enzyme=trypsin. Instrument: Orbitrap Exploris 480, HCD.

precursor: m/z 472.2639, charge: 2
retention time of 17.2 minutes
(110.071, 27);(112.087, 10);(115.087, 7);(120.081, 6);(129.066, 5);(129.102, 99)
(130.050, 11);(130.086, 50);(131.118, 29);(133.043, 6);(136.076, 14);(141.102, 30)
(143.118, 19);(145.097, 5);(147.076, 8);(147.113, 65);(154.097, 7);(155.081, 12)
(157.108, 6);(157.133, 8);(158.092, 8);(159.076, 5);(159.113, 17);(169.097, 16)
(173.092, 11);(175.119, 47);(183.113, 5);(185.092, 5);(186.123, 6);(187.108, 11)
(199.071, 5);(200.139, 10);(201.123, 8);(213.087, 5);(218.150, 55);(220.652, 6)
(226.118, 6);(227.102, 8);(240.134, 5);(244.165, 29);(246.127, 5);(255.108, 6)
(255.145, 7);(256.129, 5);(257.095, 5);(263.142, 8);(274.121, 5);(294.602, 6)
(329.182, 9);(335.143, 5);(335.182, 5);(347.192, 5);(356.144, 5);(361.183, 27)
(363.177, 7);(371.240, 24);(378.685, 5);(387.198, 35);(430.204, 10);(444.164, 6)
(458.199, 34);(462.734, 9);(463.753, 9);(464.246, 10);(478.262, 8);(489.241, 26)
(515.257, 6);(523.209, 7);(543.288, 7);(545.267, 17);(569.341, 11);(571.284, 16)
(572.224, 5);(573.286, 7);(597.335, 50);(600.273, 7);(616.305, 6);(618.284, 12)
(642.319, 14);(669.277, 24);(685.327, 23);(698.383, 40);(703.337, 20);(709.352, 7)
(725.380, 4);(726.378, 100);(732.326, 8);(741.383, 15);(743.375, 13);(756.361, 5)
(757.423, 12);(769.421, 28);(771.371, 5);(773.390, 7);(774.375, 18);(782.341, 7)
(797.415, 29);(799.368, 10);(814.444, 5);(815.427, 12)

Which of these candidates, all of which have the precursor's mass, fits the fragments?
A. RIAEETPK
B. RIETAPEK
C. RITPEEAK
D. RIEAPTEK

The answer is RITPEEAK, option C. The counts of b and y ions that match are 3 for A, 2 for B, 8 for C and 2 for D.

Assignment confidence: probable
Ions assigned: 147.113 [y1], 218.150 [y2], 347.192 [y3], 573.286 [y5], 371.240 [b3], 597.335 [b5], 726.378 [b6], 797.415 [b7], 129.102 [y1-H2O], 130.086 [y1-NH3], 200.139 [y2-H2O], 201.123 [y2-NH3], 329.182 [y3-H2O], 709.352 [b6-NH3], 569.341 [a5], 698.383 [a6], 769.421 [a7], 463.753 [prec-NH3²⁺], 356.144 [internal PEE], 112.087 [imm R-NH3]